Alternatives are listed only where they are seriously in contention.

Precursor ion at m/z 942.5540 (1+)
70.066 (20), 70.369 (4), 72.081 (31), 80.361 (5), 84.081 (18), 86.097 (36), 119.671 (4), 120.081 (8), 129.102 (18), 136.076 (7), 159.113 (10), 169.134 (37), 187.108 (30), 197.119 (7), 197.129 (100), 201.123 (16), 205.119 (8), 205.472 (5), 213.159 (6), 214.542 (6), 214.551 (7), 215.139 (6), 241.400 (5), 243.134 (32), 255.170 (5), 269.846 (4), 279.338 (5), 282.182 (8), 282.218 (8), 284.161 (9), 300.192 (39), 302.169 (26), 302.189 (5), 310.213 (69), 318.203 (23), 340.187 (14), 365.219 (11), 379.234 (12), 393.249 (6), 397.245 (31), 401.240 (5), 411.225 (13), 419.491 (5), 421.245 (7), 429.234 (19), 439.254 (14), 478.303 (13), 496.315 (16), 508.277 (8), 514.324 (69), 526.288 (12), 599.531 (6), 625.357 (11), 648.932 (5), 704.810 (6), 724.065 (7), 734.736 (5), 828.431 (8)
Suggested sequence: SVLEPVISV (very strong, 99%)
Modifications: none
Molecular formula: C43H75N9O14
Calculated mass: 941.5433 Da
Intensity explained: 51%
Bonds covered: 6 of 8
Observed mass: 941.547 Da
Ions assigned:
70.066 20 imm(P)
70.369 4 ?
72.081 31 imm(V)
80.361 5 ?
84.081 18 ?
86.097 36 imm(L/I)
119.671 4 ?
120.081 8 ?
129.102 18 ?
136.076 7 ?
159.113 10 a2
169.134 37 ?
187.108 30 b2
197.119 7 ?
197.129 100 ?
201.123 16 ?
205.119 8 y2
205.472 5 ?
213.159 6 ?
214.542 6 ?
214.551 7 ?
215.139 6 ?
241.400 5 ?
243.134 32 ?
255.170 5 ?
269.846 4 ?
279.338 5 ?
282.182 8 ?
282.218 8 ?
284.161 9 ?
300.192 39 b3
302.169 26 ?
302.189 5 ?
310.213 69 PVI internal
318.203 23 y3
340.187 14 LEP internal
365.219 11 ?
379.234 12 ?
393.249 6 ?
397.245 31 PVIS internal
401.240 5 a4
411.225 13 b4-H2O
419.491 5 ?
421.245 7 ?
429.234 19 b4
439.254 14 VLEP internal
478.303 13 ?
496.315 16 y5-H2O
508.277 8 b5-H2O
514.324 69 y5
526.288 12 b5
599.531 6 ?
625.357 11 b6
648.932 5 ?
704.810 6 ?
724.065 7 ?
734.736 5 ?
828.431 8 ?

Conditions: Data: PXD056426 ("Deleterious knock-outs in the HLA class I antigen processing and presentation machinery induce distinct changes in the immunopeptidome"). The sample was obtained from Homo sapiens. Sample conditions: strain: HAP1; material: cultured cells; extract: HLA class I immunopeptides (W6/32 immunoprecipitation). The experiment did not involve protease digestion of the sample. Instrument: Q Exactive HF; fragmentation: HCD.